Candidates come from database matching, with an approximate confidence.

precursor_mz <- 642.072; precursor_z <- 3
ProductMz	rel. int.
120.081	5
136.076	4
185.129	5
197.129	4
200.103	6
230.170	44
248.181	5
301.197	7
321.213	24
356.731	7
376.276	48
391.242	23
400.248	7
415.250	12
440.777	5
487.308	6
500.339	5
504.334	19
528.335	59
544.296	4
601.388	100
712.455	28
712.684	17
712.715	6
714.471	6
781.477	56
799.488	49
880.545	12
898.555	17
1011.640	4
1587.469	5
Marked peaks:
m/z 185.129: int IA
m/z 200.103: int AQ
m/z 230.170: intact tag
m/z 301.197: y3^2
m/z 376.276: y1
m/z 415.250: b2
m/z 487.308: y2-NH3
m/z 500.339: a3
m/z 504.334: y2
m/z 528.335: b3
m/z 601.388: y3
m/z 712.455: b5
m/z 714.471: y4
m/z 781.477: b6-H2O
m/z 799.488: b6
m/z 880.545: b7-H2O
m/z 898.555: b7
m/z 1011.640: b8
Possible identities:
1. (+229.16)-ANLIASVLAQIPQK(+229.16) (very high, 99%)
Calculated monoisotopic mass: 1923.1923 Da
Matched intensity: 81%
Bonds covered: 10 of 13
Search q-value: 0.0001
Organism: Mus musculus
Observed mass: 1923.194 Da
Residues whose order the peaks leave open: A1-N2, I4-A5, A9-Q10

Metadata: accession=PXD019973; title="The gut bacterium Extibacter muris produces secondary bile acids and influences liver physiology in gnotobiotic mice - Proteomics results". Source organism: Mus musculus. Experimental condition: material: liver. Digestion protease: trypsin. Recorded on Q Exactive HF.